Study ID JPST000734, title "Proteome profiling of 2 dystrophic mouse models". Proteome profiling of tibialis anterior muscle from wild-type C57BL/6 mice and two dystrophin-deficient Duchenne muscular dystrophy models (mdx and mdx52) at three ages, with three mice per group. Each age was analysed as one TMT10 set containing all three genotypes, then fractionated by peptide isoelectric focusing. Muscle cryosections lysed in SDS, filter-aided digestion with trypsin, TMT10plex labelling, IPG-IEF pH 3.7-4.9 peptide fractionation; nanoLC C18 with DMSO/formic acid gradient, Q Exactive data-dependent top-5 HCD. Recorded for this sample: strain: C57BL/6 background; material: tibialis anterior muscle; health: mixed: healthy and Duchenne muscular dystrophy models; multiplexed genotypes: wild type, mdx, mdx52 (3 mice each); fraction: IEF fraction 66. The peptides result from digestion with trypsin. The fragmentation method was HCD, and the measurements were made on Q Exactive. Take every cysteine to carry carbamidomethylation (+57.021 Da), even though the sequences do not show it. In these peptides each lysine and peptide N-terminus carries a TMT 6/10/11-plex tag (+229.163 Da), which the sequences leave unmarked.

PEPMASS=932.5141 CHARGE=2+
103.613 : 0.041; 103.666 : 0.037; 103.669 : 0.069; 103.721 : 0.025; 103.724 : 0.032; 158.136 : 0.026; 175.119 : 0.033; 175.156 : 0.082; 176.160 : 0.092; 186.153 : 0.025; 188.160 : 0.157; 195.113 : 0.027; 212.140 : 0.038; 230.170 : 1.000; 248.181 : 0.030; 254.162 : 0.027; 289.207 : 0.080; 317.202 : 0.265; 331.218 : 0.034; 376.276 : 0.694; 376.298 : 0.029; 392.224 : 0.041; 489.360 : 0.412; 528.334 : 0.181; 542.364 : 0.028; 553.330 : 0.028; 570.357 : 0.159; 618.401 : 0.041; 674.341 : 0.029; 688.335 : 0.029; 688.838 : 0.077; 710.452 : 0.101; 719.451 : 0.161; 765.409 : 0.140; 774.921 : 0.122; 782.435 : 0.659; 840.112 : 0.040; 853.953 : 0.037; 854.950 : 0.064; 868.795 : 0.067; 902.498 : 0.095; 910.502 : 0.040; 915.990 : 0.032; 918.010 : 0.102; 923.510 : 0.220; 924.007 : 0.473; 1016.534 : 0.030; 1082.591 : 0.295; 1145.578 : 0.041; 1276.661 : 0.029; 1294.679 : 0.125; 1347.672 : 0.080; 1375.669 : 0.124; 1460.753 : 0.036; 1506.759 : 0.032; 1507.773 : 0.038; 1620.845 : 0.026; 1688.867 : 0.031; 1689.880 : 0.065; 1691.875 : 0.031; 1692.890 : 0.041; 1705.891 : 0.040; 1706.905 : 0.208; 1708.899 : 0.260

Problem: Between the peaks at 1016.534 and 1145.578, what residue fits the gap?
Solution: It works out to 129.044, which fits glutamate (E) (residue mass 129.043).

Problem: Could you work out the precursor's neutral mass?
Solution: Applying (m/z − 1.00728) × 2 yields 1863.014 Da.

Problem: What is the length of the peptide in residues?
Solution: Its length is 12 residues.

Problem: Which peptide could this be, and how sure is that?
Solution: SPRPDSFETEIK
Chance of being right: 99%

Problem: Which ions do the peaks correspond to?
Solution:
- intact tag, 230.17
- internal PR, 254.16
- a1+, 289.21
- b1+, 317.20
- y1+, 376.28
- y2+, 489.36
- a3+, 542.36
- b3-NH3+, 553.33
- b3+, 570.36
- y3+, 618.40
- b10++, 688.34
- y4+, 719.45
- b5-NH3+, 765.41
- b5+, 782.44
- precursor-H2O++, 923.51
- precursor-NH3++, 924.01
- b7+, 1016.53
- y7+, 1082.59
- b8+, 1145.58
- y9-H2O+, 1276.66
- y9+, 1294.68
- a10+, 1347.67
- b10+, 1375.67